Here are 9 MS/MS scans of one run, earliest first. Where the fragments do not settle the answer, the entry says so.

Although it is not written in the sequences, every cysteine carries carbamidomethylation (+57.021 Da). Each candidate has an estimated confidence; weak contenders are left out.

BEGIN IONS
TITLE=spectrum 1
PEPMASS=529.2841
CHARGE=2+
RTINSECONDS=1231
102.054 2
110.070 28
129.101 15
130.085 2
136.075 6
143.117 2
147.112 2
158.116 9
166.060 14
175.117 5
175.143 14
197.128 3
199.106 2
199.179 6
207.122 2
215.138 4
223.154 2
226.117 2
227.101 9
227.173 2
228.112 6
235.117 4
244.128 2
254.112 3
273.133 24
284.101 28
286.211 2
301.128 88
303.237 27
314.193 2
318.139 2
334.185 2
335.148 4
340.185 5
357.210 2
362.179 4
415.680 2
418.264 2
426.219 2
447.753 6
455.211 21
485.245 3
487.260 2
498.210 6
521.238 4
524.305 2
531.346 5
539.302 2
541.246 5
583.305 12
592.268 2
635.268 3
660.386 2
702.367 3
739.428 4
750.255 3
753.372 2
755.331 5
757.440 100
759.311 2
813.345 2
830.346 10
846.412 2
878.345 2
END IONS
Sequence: YHPELDK(me2)K - 0.85
Source protein: Mg-chelatase subunit ChlI-like protein (Fjoh_4336, A5FBS5)
Peak labels:
  147.11 y1
  303.24 y2
  418.26 y3
  531.35 y4
  660.39 y5
  757.44 y6
  447.75 y7(2+)
  301.13 b2
  755.33 b6
  129.10 y1-18
  130.09 y1-17
  286.21 y2-17
  739.43 y6-18
  273.13 a2
  199.11 internal-PE-28
  207.12 internal-HP-28
  227.10 internal-PE
  235.12 internal-HP
  340.19 internal-PEL
  455.21 internal-PELD
  102.05 imm E
  110.07 imm H
  136.08 imm Y

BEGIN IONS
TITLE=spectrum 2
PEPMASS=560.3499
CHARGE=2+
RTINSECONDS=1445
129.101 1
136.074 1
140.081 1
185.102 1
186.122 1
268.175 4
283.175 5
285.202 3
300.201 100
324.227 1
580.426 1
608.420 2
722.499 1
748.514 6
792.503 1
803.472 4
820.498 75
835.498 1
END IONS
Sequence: KRPLLPDPR(me2) - 0.40
Peak labels:
  300.20 y2
  835.50 y7
  285.20 b2
  608.42 b5
  820.50 b7
  186.12 y1-17
  283.18 y2-17
  268.18 b2-17
  803.47 b7-17
  580.43 a5
  792.50 a7
  324.23 internal-PLL

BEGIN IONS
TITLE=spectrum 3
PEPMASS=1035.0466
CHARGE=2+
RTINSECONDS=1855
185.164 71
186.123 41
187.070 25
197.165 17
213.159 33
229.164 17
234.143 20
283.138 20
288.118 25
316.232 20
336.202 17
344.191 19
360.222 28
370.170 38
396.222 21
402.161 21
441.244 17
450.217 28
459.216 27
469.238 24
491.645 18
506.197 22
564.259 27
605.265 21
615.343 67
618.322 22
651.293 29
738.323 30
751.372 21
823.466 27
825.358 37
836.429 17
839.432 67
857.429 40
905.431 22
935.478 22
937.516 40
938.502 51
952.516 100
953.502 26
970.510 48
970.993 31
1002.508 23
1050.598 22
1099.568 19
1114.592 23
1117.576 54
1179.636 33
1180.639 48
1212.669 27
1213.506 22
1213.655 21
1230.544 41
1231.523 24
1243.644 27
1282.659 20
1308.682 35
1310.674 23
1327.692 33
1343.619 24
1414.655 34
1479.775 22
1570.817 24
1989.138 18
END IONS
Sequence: IVGETGGKDFIIAH(ox)PSANVK - 0.40
Peak labels:
  360.22 y3
  615.34 y6
  839.43 y8
  952.52 y9
  1212.67 y11
  1327.69 y12
  213.16 b2
  857.43 b9
  1117.58 b11
  751.37 y7-17
  1310.67 y12-17
  1099.57 b11-18
  185.16 a2
  288.12 internal-GET
  344.19 internal-TGGK
  370.17 internal-PSAN
  469.24 internal-PSANV

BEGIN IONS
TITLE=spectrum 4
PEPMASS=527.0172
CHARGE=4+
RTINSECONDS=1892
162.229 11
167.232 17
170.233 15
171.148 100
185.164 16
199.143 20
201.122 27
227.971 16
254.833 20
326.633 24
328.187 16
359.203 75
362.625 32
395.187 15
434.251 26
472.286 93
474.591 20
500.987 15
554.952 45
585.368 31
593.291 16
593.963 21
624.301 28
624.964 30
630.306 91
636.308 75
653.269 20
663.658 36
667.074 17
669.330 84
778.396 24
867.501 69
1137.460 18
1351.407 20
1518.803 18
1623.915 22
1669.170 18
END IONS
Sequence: VVEDAGDSSVLKPGQIISPR and a potassium ion in place of a proton (+37.956 Da), position not fixed by the fragments - 0.40
Peak labels:
  359.20 y3
  472.29 y4
  585.37 y5
  867.50 y8
  434.25 y8(2+)
  593.29 y17(3+)
  636.31 y18(3+)
  669.33 y19(3+)
  199.14 b2
  328.19 b3
  171.15 a2
  201.12 internal-IS

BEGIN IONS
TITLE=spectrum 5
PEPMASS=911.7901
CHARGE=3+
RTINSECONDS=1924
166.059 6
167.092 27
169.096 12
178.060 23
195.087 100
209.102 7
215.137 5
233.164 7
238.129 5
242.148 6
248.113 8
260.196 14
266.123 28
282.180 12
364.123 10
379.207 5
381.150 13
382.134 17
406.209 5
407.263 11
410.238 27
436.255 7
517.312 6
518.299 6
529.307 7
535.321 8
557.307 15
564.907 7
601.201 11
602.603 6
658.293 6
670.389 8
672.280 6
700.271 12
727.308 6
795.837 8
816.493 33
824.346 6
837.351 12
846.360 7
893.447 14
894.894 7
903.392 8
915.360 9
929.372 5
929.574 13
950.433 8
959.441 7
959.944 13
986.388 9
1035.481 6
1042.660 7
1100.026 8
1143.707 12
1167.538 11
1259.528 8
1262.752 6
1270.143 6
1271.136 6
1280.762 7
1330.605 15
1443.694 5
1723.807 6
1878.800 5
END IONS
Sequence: GHADGM(diox)VSGAAHTTQHTILPALQFIK - 0.85
Source protein: Phosphate acetyltransferase (Fjoh_3529, A5FE25)
Peak labels:
  260.20 y2
  407.26 y3
  535.32 y4
  816.49 y7
  929.57 y8
  1042.66 y9
  1143.71 y10
  1280.76 y11
  1270.14 y24(2+)
  195.09 b2
  266.12 b3
  381.15 b4
  601.20 b6
  700.27 b7
  915.36 b10
  986.39 b11
  727.31 b15(2+)
  795.84 b16(2+)
  846.36 b17(2+)
  959.44 b19(2+)
  1100.03 b22(2+)
  517.31 y4-18
  518.30 y4-17
  1262.75 y11-18
  248.11 b3-18
  837.35 b17-18(2+)
  950.43 b19-18(2+)
  167.09 a2
  238.13 a3
  169.10 internal-PA
  209.10 internal-HA
  215.14 internal-TI
  242.15 internal-LQ
  282.18 internal-LPA
  410.24 internal-PALQ
  557.31 internal-PALQF
  670.39 internal-PALQFI
  959.94 b19(2+) isotope

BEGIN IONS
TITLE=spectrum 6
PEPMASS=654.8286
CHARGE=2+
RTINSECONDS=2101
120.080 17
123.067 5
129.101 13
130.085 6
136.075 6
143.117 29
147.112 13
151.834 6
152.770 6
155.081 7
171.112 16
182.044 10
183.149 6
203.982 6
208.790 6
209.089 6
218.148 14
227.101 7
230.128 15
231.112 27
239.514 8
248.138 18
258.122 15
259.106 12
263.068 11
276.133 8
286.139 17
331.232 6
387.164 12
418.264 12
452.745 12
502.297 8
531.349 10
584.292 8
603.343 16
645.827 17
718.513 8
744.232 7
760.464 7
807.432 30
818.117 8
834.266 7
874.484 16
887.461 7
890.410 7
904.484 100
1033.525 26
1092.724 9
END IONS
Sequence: QFEPGFTLGER(me2) - 0.85
Source protein: Ferredoxin--NADP reductase (Fjoh_1507, A5FJT9)
Peak labels:
  502.30 y4
  603.34 y5
  807.43 y7
  904.48 y8
  452.75 y8(2+)
  1033.53 y9
  276.13 b2
  887.46 y8-17
  258.12 b2-18
  259.11 b2-17
  387.16 b3-18
  248.14 a2
  645.83 precursor-18(2+)
  143.12 internal-LG-28
  155.08 internal-PG
  171.11 internal-LG
  209.09 internal-EP-18
  227.10 internal-EP
  120.08 imm F

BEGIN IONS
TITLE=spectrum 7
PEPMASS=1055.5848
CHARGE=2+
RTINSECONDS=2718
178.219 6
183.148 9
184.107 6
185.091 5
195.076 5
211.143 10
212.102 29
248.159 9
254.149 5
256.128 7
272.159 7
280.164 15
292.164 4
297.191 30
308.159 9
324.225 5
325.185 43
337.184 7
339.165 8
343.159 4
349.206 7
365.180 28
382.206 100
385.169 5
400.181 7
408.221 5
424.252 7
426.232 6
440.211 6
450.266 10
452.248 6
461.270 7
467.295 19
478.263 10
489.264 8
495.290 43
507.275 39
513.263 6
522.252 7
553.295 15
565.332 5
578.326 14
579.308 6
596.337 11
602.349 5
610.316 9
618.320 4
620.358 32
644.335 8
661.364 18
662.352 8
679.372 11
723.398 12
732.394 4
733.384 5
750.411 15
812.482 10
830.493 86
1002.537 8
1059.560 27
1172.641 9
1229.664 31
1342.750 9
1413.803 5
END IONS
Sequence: (+26)-QGLGITTAIGIGGDPIIGTTTK - 0.90
Source protein: Succinate--CoA ligase [ADP-forming] subunit alpha (sucD, A5FFV4)
Peak labels:
  248.16 y2
  349.21 y3
  507.28 y5
  620.36 y6
  830.49 y8
  1002.54 y10
  1059.56 y11
  1172.64 y12
  1229.66 y13
  1342.75 y14
  212.10 b2
  325.19 b3
  382.21 b4
  495.29 b5
  596.34 b6
  489.26 y5-18
  602.35 y6-18
  812.48 y8-18
  195.08 b2-17
  308.16 b3-17
  365.18 b4-17
  478.26 b5-17
  578.33 b6-18
  579.31 b6-17
  679.37 b7-18
  750.41 b8-18
  184.11 a2
  297.19 a3
  467.30 a5
  183.15 internal-PI-28
  211.14 internal-PI
  254.15 internal-GIT-18
  272.16 internal-GIT
  324.23 internal-PII
  343.16 internal-IGGD

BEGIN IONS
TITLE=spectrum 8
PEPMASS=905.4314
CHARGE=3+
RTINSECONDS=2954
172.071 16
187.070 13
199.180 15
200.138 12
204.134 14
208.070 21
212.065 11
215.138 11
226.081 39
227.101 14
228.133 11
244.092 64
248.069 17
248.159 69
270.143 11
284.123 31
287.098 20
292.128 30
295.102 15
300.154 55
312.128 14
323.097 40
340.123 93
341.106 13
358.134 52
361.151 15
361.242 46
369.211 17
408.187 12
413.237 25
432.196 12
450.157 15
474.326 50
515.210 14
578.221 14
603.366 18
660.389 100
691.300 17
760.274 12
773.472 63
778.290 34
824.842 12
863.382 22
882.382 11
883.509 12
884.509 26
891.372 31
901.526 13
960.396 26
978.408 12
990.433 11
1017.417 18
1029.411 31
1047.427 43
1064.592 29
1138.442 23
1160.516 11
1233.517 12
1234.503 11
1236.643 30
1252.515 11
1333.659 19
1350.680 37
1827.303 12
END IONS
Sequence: ENNLPEGISCLINGDYQIGELLTK with an aluminium ion in place of three protons (+23.958 Da); the site is not settled - 0.90
Source protein: aldehyde dehydrogenase (NAD(+)) (Fjoh_1225, A5FKL2)
Peak labels:
  248.16 y2
  361.24 y3
  474.33 y4
  603.37 y5
  660.39 y6
  773.47 y7
  901.53 y8
  1064.59 y9
  1236.64 y11
  1350.68 y12
  244.09 b2
  358.13 b3
  778.29 b7
  891.37 b8
  978.41 b9
  1138.44 b10
  884.51 y8-17
  1333.66 y12-17
  226.08 b2-18
  340.12 b3-18
  341.11 b3-17
  760.27 b7-18
  960.40 b9-18
  1233.52 b11-18
  863.38 a8
  172.07 internal-NG
  187.07 internal-GE
  200.14 internal-NL-28
  215.14 internal-LT
  228.13 internal-NL
  248.07 internal-SC
  287.10 internal-NGD
  292.13 internal-YQ
  300.15 internal-IGE
  361.15 internal-ISC
  413.24 internal-IGEL
  450.16 internal-NGDY

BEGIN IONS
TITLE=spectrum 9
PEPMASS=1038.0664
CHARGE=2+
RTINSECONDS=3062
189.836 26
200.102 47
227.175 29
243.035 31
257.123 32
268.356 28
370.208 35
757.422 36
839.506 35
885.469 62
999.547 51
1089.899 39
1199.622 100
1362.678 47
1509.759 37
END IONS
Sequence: KGAATNTIQ(deam)IAEYLIQAGLV - 0.35 or KGAATN(deam)TIQIAEYLIQAGLV - 0.15
The fragments leave the site open.
Peak labels, taking the likeliest candidate:
  757.42 b8
  999.55 b10
  1199.62 b12
  1362.68 b13
  885.47 b17-18(2+)
  200.10 internal-QA
  227.18 internal-LI
  257.12 internal-QAG
  370.21 internal-IQAG

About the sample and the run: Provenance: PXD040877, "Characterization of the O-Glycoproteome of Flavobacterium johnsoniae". Source species: Flavobacterium johnsoniae UW101. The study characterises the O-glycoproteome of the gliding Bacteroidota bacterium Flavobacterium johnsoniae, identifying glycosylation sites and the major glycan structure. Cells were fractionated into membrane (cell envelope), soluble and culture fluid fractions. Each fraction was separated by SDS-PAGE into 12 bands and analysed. Recorded for this sample: strain: UW101; material: soluble fraction; extract: SDS-PAGE gel bands, trypsin digest. Proteins were subjected to digestion with trypsin. Acquired on Orbitrap Fusion Lumos.